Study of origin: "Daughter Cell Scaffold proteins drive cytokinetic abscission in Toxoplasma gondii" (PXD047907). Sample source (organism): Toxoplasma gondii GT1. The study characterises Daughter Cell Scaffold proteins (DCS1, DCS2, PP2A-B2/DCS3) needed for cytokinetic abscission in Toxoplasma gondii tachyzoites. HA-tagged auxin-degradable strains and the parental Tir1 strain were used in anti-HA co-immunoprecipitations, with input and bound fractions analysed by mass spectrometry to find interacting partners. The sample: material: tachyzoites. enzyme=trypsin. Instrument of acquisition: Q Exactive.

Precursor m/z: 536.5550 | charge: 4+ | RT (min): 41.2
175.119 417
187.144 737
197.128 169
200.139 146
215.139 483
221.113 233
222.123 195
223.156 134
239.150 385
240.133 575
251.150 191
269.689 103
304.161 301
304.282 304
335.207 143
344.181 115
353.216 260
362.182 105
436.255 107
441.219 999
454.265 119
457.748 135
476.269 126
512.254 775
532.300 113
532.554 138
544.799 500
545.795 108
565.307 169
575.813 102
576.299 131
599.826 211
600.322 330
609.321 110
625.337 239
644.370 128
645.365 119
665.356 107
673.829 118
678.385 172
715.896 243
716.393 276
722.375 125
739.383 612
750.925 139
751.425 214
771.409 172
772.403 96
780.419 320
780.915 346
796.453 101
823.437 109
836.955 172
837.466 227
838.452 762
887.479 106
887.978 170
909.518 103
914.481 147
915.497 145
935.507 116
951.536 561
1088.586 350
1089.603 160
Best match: QKITLETLQHLVNLAHER, very high
Modifications: none | Precursor mass error: -0.0 ppm | Intensity explained: 78% | Bond coverage: 13 of 17 | From protein: Glucose-6-phosphate isomerase (TGGT1_283780, S7W2U8) | Position in protein: 153-170 | Species: Toxoplasma gondii | Measured neutral mass: 2142.191 Da
Ions assigned: 175.119: y1, 187.144: internal IT-CO, 197.128: internal IT-H2O, 215.139: internal IT, 221.113: y3^2, 223.156: internal HL-CO, 239.150: b2-H2O, 240.133: b2-NH3, 251.150: internal HL, 304.161: y2, 344.181: internal TLE, 353.216: b3-NH3, 441.219: y3, 454.265: b4-NH3, 476.269: y8^2, 512.254: y4, 532.300: parent-NH3^4, 532.554: parent-NH3^4 isotope, 544.799: y9^2, 599.826: y10-H2O^2, 600.322: y10-NH3^2, 625.337: y5, 644.370: b11-H2O^2, 715.896: y12^2, 716.393: y12^2 isotope, 739.383: y6, 750.925: b13-H2O^2, 751.425: b13-NH3^2, 771.409: y13-H2O^2, 780.419: y13^2, 780.915: y13^2 isotope, 796.453: b7-H2O, 836.955: y14^2, 838.452: y7, 887.479: y15^2, 887.978: y15^2 isotope, 935.507: y16-NH3^2, 951.536: y8, 1088.586: y9